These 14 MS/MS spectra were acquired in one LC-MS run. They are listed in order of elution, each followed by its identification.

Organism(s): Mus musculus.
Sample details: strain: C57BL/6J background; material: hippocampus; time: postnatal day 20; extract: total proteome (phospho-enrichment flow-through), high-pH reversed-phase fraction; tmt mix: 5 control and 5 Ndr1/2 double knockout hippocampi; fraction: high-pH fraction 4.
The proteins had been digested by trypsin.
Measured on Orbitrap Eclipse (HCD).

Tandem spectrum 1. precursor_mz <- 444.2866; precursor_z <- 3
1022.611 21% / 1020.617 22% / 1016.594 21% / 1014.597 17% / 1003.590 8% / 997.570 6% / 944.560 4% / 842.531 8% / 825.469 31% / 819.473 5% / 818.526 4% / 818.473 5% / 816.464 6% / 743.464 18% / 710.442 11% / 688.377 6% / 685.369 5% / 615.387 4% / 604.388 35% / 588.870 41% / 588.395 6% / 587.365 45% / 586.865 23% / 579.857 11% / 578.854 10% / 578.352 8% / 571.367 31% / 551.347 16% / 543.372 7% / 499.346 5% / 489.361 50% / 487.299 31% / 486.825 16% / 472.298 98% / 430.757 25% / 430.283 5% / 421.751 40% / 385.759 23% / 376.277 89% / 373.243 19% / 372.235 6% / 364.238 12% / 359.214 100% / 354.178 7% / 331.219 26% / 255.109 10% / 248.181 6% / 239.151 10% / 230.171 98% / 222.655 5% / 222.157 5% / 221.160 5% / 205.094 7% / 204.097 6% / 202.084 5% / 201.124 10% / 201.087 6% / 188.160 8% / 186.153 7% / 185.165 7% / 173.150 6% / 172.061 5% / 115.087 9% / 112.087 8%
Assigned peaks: y1 +K(tmt) at 376.277, y2 +I at 489.361, y3 +D at 604.388, y5 2+ +VR at 430.283, y6 2+ +I at 486.825, b1 +(tmt)-E at 359.214, b2 +I at 472.298, b3 +V at 571.367, b4 2+ +R at 364.238, b5 2+ +D at 421.751, y3-NH3 at 587.365, y4-NH3 at 743.464, y4-NH3 2+ at 372.235, y5-NH3 at 842.531, b4-NH3 at 710.442, b5-NH3 at 825.469, a1 at 331.219, a3 at 543.372, R-NH3 immonium at 112.087, whole tag at 230.171
Match: (tmt)-EIVRDIK(tmt) - firm, 99%

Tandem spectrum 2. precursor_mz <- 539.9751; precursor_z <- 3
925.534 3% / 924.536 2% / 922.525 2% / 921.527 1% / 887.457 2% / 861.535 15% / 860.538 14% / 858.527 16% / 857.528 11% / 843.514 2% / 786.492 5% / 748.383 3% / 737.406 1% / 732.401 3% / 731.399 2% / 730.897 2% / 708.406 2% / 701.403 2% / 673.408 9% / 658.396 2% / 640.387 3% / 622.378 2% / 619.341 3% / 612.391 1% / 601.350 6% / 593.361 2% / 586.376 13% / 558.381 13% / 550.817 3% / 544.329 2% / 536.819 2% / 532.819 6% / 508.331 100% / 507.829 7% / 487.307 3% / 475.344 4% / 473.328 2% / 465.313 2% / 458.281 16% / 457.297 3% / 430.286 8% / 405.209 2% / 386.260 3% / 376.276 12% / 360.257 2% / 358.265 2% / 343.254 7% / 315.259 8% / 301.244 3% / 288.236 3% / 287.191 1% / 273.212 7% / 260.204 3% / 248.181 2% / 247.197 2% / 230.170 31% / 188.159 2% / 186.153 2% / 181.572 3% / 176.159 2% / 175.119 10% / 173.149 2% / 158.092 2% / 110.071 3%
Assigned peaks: y1 +R at 175.119, y3 +TE at 405.209, y5 +TI at 619.341, y6 +E at 748.383, b1 +(tmt)-G at 287.191, b2 +V at 386.260, b3 +A at 457.297, b4 +S at 544.329, b5 +G at 601.350, b9 2+ at 550.817, y1-NH3 at 158.092, y7-NH3 at 887.457, a2 at 358.265, whole tag at 230.170
Match: (tmt)-GVASGLRETITER - good, 90%

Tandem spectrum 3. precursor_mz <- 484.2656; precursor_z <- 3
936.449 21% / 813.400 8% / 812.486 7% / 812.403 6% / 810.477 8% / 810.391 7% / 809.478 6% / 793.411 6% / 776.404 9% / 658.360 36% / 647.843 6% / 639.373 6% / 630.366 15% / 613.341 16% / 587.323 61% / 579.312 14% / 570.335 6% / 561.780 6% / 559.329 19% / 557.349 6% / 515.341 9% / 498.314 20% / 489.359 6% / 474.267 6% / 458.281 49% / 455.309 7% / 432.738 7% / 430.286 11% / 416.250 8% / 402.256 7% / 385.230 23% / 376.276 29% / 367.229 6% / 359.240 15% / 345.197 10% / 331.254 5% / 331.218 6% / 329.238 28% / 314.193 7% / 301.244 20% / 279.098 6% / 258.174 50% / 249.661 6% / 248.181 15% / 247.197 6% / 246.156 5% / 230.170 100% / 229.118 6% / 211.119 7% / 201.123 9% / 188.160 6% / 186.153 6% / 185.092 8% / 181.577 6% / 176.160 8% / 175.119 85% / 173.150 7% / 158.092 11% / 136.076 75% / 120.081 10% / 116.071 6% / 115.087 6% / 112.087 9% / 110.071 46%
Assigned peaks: y1 +R at 175.119, y2 +R at 331.218, y3 +A at 402.256, y4 +L at 515.341, y4 2+ at 258.174, y5 +D at 630.366, y7 2+ +AY at 432.738, y9 2+ +EE at 561.780, b1 +(tmt)-V at 329.238, b2 +E at 458.281, b3 +E at 587.323, b4 +A at 658.360, b6 +YD at 936.449, y1-NH3 at 158.092, y2-NH3 at 314.193, y3-NH3 at 385.230, y4-NH3 at 498.314, y4-NH3 2+ at 249.661, y5-NH3 at 613.341, y6-NH3 at 776.404, a1 at 301.244, a2 at 430.286, a3 at 559.329, int(DL-CO) at 201.123, int(DL) at 229.118, int(YD) at 279.098, R-NH3 immonium at 112.087, Y immonium at 136.076, whole tag at 230.170
Match: (tmt)-VEEAYDLARR - firm, 99%

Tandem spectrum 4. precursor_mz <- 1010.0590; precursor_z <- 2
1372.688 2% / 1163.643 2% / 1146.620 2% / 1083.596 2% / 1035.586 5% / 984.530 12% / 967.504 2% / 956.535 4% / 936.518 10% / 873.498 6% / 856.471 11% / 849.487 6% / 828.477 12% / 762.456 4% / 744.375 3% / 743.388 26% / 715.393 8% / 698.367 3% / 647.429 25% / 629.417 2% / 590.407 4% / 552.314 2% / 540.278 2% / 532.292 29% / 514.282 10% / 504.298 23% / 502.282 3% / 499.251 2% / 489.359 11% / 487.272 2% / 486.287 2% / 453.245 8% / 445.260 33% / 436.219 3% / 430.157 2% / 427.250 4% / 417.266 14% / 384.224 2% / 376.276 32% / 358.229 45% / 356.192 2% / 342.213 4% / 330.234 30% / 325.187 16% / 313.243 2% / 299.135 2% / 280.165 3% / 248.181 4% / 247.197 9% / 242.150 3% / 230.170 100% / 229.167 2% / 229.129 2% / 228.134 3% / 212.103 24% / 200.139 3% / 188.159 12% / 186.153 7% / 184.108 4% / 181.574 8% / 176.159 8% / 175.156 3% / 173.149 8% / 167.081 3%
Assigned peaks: y1 +K(tmt) at 376.276, y2 +L at 489.359, y3 +T at 590.407, y4 +G at 647.429, y5 +D at 762.456, y6 +S at 849.487, y7 +S at 936.518, y8 +V at 1035.586, y9 +Q at 1163.643, b1 +(tmt)-Q at 358.229, b2 +S at 445.260, b3 +S at 532.292, b5 +PN at 743.388, b6 +L at 856.471, b7 +Q at 984.530, b8 +V at 1083.596, b11 +SSD at 1372.688, y4-H2O at 629.417, y9-NH3 at 1146.620, b2-H2O at 427.250, b3-H2O at 514.282, b7-NH3 at 967.504, a1 at 330.234, a2 at 417.266, a3 at 504.298, a5 at 715.393, a6 at 828.477, a7 at 956.535, int(PN-CO) at 184.108, int(NL-CO) at 200.139, int(PN) at 212.103, int(NL) at 228.134, int(LQ) at 242.150, int(SPN) at 299.135, int(PNL) at 325.187, int(NLQ) at 356.192, int(PNLQ) at 453.245, int(PNLQV) at 552.314, whole tag at 230.170
Match: (tmt)-QSSPNLQVSSDGTLK(tmt) - firm, 99%

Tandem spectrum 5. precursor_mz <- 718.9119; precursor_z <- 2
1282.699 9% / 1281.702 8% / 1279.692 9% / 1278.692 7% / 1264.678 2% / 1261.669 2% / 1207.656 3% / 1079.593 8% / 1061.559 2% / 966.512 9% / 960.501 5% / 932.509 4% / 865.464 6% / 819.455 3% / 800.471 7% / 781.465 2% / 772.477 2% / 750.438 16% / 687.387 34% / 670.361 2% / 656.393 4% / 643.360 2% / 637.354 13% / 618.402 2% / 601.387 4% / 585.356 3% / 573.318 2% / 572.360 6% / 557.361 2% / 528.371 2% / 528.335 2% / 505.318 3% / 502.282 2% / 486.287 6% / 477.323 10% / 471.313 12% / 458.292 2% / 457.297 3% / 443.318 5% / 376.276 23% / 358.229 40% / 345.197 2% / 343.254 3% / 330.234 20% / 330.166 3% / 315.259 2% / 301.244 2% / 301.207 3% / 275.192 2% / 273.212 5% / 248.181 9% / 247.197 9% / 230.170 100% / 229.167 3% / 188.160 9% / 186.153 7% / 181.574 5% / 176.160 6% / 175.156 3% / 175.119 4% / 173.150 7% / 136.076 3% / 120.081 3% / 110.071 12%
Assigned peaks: y1 +K(tmt) at 376.276, y2 +T at 477.323, y3 +C(cam) at 637.354, y4 +L at 750.438, y5 +D at 865.464, y6 +T at 966.512, y7 +L at 1079.593, b1 +(tmt)-Q at 358.229, b2 +L at 471.313, b3 +T at 572.360, b4 +D at 687.387, b5 +L at 800.471, b6 +C(cam) at 960.501, b7 +T at 1061.559, b4-NH3 at 670.361, a1 at 330.234, a2 at 443.318, a5 at 772.477, a6 at 932.509, int(LTD) at 330.166, whole tag at 230.170
Match: (tmt)-QLTDLC(cam)TK(tmt) - firm, 99%
Probably mixed in: (tmt)-AGQVAYLEK(tmt) (2+, m/z 718.93): b3 at 486.287, y2 at 505.318, b4 at 585.356, y3 at 618.402, b5 at 656.393, y4 at 781.465, b6 at 819.455

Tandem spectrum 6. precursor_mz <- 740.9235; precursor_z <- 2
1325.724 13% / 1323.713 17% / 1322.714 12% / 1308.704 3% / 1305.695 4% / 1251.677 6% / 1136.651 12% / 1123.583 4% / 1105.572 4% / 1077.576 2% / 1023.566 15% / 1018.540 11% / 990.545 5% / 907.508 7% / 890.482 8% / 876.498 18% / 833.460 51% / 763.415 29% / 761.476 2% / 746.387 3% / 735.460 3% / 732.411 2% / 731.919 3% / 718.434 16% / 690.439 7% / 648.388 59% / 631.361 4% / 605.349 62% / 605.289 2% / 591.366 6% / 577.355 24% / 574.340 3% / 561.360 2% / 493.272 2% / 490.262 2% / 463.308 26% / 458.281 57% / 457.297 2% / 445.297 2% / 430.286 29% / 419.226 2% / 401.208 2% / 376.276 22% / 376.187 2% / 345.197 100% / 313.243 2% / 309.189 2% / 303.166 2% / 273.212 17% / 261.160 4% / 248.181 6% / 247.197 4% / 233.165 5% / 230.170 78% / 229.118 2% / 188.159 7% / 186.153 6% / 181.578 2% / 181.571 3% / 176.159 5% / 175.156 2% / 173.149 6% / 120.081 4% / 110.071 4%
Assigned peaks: y1 +K(tmt) at 376.276, y2 +S at 463.308, y3 +Q at 591.366, y4 +G at 648.388, y5 +D at 763.415, y6 +I at 876.498, y7 +F at 1023.566, y8 +L at 1136.651, b1 +(tmt)-D at 345.197, b2 +L at 458.281, b3 +F at 605.349, b4 +I at 718.434, b5 +D at 833.460, b6 +G at 890.482, b7 +Q at 1018.540, b8 +S at 1105.572, y2-H2O at 445.297, y3-NH3 at 574.340, y4-NH3 at 631.361, y5-NH3 at 746.387, a2 at 430.286, a3 at 577.355, a4 at 690.439, a7 at 990.545, a8 at 1077.576, parent-H2O 2+ at 731.919, parent-NH3 2+ at 732.411, int(ID) at 229.118, int(LF-CO) at 233.165, int(LF) at 261.160, int(FID) at 376.187, F immonium at 120.081, whole tag at 230.170
Match: (tmt)-DLFIDGQSK(tmt) - firm, 99%

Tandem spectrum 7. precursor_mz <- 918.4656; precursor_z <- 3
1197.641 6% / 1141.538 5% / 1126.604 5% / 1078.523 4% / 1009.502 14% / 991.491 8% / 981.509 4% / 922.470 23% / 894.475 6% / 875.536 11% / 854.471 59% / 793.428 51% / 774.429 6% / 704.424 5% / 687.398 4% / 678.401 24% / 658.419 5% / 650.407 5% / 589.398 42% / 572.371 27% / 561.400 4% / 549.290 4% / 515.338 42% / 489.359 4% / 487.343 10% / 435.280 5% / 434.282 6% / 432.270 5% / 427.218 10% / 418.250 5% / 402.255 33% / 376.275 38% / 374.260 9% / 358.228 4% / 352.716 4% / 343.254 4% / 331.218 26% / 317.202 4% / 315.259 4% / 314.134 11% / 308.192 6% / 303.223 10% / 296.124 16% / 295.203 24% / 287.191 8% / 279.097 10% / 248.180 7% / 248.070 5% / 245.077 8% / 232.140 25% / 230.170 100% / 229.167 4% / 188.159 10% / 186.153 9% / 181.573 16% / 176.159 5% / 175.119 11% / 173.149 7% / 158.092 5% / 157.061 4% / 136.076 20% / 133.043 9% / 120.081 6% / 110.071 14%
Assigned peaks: y1 +K(tmt) at 376.275, y3 +GR at 589.398, y3 2+ at 295.203, b1 +(tmt)-T at 331.218, b2 +A at 402.255, b3 +L at 515.338, b4 +Y at 678.401, b5 +D at 793.428, b6 +E at 922.470, b7 +S at 1009.502, y3-NH3 at 572.371, b7-H2O at 991.491, a1 at 303.223, a2 at 374.260, a3 at 487.343, a4 at 650.407, a6 at 894.475, a7 at 981.509, int(DE) at 245.077, int(SC(cam)) at 248.070, int(YD) at 279.097, F immonium at 120.081, C(cam) immonium at 133.043, Y immonium at 136.076, whole tag at 230.170
Match: (tmt)-TALYDESC(cam)SSTLASTFSNGRK(tmt) - good, 90%

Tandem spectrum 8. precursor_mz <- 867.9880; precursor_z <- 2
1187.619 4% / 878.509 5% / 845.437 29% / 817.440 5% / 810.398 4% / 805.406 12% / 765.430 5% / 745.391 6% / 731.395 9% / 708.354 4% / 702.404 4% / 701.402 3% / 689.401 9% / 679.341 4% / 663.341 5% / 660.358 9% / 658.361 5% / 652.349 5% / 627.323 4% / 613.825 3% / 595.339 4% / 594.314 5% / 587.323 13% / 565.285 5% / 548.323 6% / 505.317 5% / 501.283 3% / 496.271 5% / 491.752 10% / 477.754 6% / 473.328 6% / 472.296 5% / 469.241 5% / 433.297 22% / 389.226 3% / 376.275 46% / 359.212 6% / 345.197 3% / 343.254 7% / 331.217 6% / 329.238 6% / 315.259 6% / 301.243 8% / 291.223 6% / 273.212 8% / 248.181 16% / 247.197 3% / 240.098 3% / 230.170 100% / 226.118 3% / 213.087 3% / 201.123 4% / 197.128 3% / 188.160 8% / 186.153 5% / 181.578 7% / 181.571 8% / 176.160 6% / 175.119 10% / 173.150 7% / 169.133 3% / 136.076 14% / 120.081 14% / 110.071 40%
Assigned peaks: y1 +K(tmt) at 376.275, b1 +(tmt)-L at 343.254, b2 +E at 472.296, b3 +D at 587.323, b4 +A at 658.361, b5 +S at 745.391, a1 at 315.259, whole tag at 230.170
Match: (tmt)-LEDASILC(cam)LDK(tmt) - good, 90%

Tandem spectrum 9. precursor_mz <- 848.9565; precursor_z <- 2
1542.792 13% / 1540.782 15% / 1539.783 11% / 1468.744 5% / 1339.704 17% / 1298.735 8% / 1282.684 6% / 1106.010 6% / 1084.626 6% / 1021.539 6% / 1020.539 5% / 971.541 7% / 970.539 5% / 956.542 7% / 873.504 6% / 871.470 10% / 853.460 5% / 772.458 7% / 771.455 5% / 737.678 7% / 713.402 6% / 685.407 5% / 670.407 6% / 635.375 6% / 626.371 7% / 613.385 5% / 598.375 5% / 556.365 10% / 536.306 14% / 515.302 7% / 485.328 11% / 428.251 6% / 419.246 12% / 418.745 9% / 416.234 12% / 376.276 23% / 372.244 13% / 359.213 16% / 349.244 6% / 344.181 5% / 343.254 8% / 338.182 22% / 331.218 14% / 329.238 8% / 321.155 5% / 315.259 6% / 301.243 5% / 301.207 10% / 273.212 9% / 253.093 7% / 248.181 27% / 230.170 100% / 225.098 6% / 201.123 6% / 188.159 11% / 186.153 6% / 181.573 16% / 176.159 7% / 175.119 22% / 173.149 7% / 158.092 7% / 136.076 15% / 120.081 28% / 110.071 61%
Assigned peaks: y1 +R at 175.119, y2 +Y at 338.182, b1 +(tmt)-E at 359.213, b2 +G at 416.234, b4 +PL at 626.371, b5 +S at 713.402, b7 +AS at 871.470, b8 +V at 970.539, y1-NH3 at 158.092, y2-NH3 at 321.155, b7-H2O at 853.460, a1 at 331.218, a4 at 598.375, a5 at 685.407, F immonium at 120.081, Y immonium at 136.076, whole tag at 230.170
Match: (tmt)-EGPLSASVLFEYR - firm, 99%

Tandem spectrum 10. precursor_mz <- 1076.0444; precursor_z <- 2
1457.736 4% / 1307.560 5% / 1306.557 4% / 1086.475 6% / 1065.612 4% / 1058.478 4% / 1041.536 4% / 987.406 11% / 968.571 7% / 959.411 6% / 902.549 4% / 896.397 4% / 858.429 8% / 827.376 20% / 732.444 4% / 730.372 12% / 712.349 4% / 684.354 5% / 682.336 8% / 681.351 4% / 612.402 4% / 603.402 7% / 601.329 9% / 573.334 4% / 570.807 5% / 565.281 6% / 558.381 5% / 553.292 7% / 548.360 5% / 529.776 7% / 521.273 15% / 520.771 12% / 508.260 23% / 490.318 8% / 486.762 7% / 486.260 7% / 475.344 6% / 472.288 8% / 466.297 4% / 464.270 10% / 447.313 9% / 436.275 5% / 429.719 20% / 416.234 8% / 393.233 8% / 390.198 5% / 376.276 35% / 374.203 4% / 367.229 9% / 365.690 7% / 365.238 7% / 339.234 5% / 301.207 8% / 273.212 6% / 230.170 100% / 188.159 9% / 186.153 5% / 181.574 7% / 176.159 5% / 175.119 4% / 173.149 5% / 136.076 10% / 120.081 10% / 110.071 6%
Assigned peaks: y1 +K(tmt) at 376.276, y2 +N at 490.318, y3 +L at 603.402, y4 +E at 732.444, y6 +GL at 902.549, y7 +Y at 1065.612, b1 +(tmt)-Y at 393.233, b2 +D at 508.260, b3 +G at 565.281, b4 +F at 712.349, b5 +D at 827.376, b6 +C(cam) at 987.406, b7 +V at 1086.475, b9 +YG at 1306.557, a1 at 365.238, a4 at 684.354, a6 at 959.411, a7 at 1058.478, F immonium at 120.081, Y immonium at 136.076, whole tag at 230.170, b9 13C at 1307.560
Match: (tmt)-YDGFDC(cam)VYGLELNK(tmt) - firm, 99%

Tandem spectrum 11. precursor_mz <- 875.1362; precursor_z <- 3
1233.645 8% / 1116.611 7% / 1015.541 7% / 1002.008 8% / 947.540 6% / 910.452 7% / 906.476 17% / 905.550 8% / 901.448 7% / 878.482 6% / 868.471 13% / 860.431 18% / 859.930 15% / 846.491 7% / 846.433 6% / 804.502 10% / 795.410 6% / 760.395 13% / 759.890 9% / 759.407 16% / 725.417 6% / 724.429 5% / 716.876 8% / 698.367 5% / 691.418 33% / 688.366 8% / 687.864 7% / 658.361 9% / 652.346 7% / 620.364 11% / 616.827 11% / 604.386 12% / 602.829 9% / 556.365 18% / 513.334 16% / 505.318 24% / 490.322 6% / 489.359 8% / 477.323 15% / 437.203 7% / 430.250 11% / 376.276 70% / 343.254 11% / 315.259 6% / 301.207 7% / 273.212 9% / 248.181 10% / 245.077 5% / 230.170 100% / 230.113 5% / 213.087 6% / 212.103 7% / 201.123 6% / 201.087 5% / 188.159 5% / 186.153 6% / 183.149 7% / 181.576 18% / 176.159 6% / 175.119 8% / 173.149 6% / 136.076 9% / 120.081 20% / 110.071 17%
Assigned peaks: y1 +K(tmt) at 376.276, y2 +E at 505.318, y3 +V at 604.386, y4 +S at 691.418, y5 +L at 804.502, y6 +T at 905.550, b1 +(tmt)-A at 301.207, b2 +E at 430.250, b4 +ID at 658.361, b9 2+ at 616.827, b10 2+ +A at 652.346, b11 2+ +A at 687.864, b13 2+ +GS at 759.890, b14 2+ +A at 795.410, b15 2+ +E at 859.930, b16 2+ +T at 910.452, b6-NH3 at 868.471, b7-NH3 at 1015.541, b16-H2O 2+ at 901.448, b18-NH3 2+ at 1002.008, a1 at 273.212, F immonium at 120.081, whole tag at 230.170, b11 2+ 13C at 688.366, b13 2+ 13C at 760.395, b15 2+ 13C at 860.431
Match: (tmt)-AEIDRAFAEAAGSAETLSVEK(tmt) - firm, 99%

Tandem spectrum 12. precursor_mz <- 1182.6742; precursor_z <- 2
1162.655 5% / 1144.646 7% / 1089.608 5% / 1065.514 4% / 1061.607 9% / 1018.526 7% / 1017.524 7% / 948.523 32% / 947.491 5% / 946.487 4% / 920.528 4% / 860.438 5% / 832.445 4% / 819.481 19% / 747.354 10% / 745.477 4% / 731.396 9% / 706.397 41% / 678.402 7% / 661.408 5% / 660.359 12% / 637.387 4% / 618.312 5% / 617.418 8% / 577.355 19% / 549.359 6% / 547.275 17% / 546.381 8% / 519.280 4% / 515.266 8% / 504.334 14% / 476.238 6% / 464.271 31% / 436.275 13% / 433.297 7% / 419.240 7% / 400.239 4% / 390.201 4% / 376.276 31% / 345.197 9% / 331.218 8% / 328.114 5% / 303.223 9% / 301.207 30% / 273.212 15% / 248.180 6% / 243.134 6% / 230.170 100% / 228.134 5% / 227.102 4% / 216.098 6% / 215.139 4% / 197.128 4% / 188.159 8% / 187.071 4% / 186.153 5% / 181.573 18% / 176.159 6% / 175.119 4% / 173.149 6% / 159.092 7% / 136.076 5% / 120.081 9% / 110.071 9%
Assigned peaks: y1 +K(tmt) at 376.276, y2 +Q at 504.334, y3 +I at 617.418, y4 +Q at 745.477, y7 +SQE at 1089.608, b1 +(tmt)-A at 301.207, b2 +Y at 464.271, b3 +L at 577.355, b4 +E at 706.397, b5 +L at 819.481, b6 +E at 948.523, b7 +I at 1061.607, b8 +T at 1162.655, b8-H2O at 1144.646, a1 at 273.212, a2 at 436.275, a3 at 549.359, a4 at 678.402, a6 at 920.528, int(IT-H2O) at 197.128, int(IT) at 215.139, int(SQ) at 216.098, int(LE) at 243.134, int(YLEL) at 519.280, Y immonium at 136.076, whole tag at 230.170
Match: (tmt)-AYLELEITLSQEQIQK(tmt) - firm, 99%

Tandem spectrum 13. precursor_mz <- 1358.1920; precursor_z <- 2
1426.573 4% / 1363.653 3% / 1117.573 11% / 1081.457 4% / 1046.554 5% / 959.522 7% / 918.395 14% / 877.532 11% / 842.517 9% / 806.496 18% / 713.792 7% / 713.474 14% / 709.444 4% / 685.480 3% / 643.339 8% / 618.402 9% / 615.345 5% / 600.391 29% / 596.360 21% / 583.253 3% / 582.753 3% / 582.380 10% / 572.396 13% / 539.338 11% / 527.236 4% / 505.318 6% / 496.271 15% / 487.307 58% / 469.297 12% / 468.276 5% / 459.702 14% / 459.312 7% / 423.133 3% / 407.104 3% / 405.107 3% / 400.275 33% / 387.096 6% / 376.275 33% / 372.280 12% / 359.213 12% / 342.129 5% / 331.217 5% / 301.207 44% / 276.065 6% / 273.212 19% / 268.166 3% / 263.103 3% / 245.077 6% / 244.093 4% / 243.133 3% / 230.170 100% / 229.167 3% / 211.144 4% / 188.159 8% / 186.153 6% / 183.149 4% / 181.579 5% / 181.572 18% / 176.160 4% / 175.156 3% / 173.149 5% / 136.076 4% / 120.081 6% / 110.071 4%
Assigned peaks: y1 +K(tmt) at 376.275, y2 +Y at 539.338, y3 +G at 596.360, y4 +L at 709.444, y5 +P at 806.496, y6 +A at 877.532, b1 +(tmt)-A at 301.207, b2 +V at 400.275, b3 +S at 487.307, b4 +I at 600.391, b5 +I at 713.474, b6 +E at 842.517, b8 +C(cam)D at 1117.573, b3-H2O at 469.297, b4-H2O at 582.380, a1 at 273.212, a2 at 372.280, a3 at 459.312, a4 at 572.396, a5 at 685.480, int(PL-CO) at 183.149, int(PL) at 211.144, int(IE) at 243.133, int(DF) at 263.103, int(PLG) at 268.166, int(C(cam)D) at 276.065, int(EC(cam)D-H2O) at 387.096, int(EC(cam)D) at 405.107, int(C(cam)DM) at 407.104, F immonium at 120.081, Y immonium at 136.076, whole tag at 230.170
Match: (tmt)-AVSIIEC(cam)DMNVDFDAPLGYK(tmt) - firm, 99%

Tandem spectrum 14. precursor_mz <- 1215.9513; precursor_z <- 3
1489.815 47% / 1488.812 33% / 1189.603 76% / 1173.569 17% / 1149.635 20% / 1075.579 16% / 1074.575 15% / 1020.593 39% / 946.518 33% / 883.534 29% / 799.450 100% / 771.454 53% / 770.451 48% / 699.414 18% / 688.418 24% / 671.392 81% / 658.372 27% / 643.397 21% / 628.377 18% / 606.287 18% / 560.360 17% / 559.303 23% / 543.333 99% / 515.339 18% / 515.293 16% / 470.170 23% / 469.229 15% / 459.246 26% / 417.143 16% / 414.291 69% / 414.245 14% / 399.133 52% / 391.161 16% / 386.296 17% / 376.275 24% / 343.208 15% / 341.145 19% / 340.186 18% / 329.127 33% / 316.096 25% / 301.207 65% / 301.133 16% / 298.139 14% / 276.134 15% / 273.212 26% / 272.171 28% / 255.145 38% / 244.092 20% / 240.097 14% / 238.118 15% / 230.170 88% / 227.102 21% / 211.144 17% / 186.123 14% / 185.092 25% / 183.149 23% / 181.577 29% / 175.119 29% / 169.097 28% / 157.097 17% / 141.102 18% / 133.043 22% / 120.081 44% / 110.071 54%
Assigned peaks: y1 +R at 175.119, y2 +P at 272.171, y3 +A at 343.208, y4 +A at 414.245, y5 +T at 515.293, y6 +L at 628.377, y7 +A at 699.414, y8 +A at 770.451, y9 +L at 883.534, y10 +H at 1020.593, y11 +E at 1149.635, y14 +PLE at 1488.812, b1 +(tmt)-A at 301.207, b2 +L at 414.291, b3 +E at 543.333, b4 +Q at 671.392, b5 +Q at 799.450, b6 +F at 946.518, b7 +Q at 1074.575, b8 +D at 1189.603, y2-NH3 at 255.145, a1 at 273.212, a2 at 386.296, a3 at 515.339, a4 at 643.397, a5 at 771.454, int(PA-CO) at 141.102, int(PS-CO) at 157.097, int(PA) at 169.097, int(PL-CO) at 183.149, int(PS) at 185.092, int(PL) at 211.144, int(QD) at 244.092, int(QF) at 276.134, int(PAC(cam)) at 329.127, int(PLE) at 340.186, int(FQD) at 391.161, int(PLEE) at 469.229, int(PLEEH) at 606.287, H immonium at 110.071, F immonium at 120.081, C(cam) immonium at 133.043, whole tag at 230.170, b7 13C at 1075.579, y14 13C at 1489.815
Match: (tmt)-ALEQQFQDILDDPSPAC(cam)PLEEHLAALTAAPR - firm, 99%